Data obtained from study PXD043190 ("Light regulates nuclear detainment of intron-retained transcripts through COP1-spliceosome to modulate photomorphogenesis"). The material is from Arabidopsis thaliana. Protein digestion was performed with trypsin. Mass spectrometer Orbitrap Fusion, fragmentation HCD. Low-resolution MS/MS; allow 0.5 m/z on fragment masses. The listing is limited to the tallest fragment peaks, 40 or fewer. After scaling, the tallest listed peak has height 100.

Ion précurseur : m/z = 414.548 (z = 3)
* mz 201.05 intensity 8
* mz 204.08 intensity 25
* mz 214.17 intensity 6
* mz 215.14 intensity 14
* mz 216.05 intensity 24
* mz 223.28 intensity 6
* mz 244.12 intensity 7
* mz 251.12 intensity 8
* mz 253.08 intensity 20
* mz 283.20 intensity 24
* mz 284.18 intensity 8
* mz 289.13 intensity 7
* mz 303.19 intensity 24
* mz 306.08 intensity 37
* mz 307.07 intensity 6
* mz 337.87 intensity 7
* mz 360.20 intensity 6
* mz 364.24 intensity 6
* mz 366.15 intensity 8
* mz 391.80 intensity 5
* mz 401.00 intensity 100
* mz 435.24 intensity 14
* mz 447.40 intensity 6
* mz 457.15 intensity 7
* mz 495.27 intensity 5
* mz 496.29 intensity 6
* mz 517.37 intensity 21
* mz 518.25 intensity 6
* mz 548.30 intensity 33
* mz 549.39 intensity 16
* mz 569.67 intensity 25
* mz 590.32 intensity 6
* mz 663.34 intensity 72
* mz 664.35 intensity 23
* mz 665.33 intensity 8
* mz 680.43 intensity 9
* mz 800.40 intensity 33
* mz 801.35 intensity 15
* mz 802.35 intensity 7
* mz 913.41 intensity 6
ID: SQLLHDIEMR (confident)
Modifications: none
Elemental formula: C52H88N16O17S
Cleavages seen: 7 of 9
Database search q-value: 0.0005
Measured neutral mass: 1240.622 Da
Labelled peaks: 216.05 b2; 289.13 y2-17; 306.08 y2; 391.80 y6-18^2; 401.00 y6^2; 435.24 y3; 457.15 y7^2; 548.30 y4; 549.39 y4 M+1; 663.34 y5; 664.35 y5 M+1; 800.40 y6; 801.35 y6 M+1; 913.41 y7